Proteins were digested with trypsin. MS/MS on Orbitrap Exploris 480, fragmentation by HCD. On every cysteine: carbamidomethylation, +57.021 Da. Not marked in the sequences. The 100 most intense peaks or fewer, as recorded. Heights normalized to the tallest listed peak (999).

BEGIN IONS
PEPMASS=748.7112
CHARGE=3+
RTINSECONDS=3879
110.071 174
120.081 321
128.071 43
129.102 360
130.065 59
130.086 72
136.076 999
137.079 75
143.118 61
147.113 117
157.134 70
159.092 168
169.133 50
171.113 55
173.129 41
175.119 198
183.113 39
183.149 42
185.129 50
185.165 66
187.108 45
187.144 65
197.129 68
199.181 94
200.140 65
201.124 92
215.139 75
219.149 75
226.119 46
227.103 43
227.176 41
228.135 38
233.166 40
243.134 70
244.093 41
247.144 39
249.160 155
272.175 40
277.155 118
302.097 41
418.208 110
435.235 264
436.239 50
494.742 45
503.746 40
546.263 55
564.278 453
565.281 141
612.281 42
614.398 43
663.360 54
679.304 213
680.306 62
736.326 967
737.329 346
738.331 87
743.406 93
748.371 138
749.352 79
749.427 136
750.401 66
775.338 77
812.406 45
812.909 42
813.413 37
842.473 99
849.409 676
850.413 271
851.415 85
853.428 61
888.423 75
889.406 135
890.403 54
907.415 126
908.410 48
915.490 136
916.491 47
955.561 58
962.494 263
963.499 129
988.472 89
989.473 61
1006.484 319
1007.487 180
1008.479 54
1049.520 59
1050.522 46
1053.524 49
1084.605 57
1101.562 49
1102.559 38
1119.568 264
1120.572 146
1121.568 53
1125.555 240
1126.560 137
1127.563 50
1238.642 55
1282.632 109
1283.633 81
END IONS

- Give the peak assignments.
  y1 +R at 175.12, y3 +PY at 435.24, y4 +E at 564.28, y5 +D at 679.30, y6 +G at 736.33, y7 +I at 849.41, y8 +L at 962.49, y9 +Y at 1125.56, y10 +I at 1238.64, b2 +AK at 200.14, b8 at 907.42, b9 +V at 1006.48, b9 2+ at 503.75, b10 +I at 1119.57, b11 +Y at 1282.63, y3-NH3 at 418.21, y4-H2O at 546.26, b2-NH3 at 183.11, b8-H2O at 889.41, b9-H2O at 988.47, b9-H2O 2+ at 494.74, b10-H2O at 1101.56, int. IG-CO at 143.12, int. IG at 171.11, int. TV-CO at 173.13, int. LI-CO at 199.18, int. TV at 201.12, int. EP at 227.10, int. LI at 227.18, int. IY-CO at 249.16, int. IY at 277.16, int. GDE at 302.10, Imm-Y at 136.08, Imm-Y 13C at 137.08, y3 13C at 436.24, y4 13C at 565.28, y5 13C at 680.31, y6 13C at 737.33, y6 13C2 at 738.33, y7 13C at 850.41, y7 13C2 at 851.42, b8-H2O 13C at 890.40, b8 13C at 908.41, y8 13C at 963.50, b9-H2O 13C at 989.47, b9 13C at 1007.49, b10-H2O 13C at 1102.56, b10 13C at 1120.57, b10 13C2 at 1121.57, y9 13C at 1126.56, y9 13C2 at 1127.56, b11 13C at 1283.63

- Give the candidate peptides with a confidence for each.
  AKQEEYGTVIYLIGDEPYR (99%)

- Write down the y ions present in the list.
  y1, y3, y4, y5, y6, y7, y8, y9 and y10.

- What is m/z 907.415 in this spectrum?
  The ion b8 accounts for m/z 907.415: the first 8 residues (AKQEEYGT), charge 1+.

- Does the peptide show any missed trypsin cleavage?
  1 left uncut: after K2.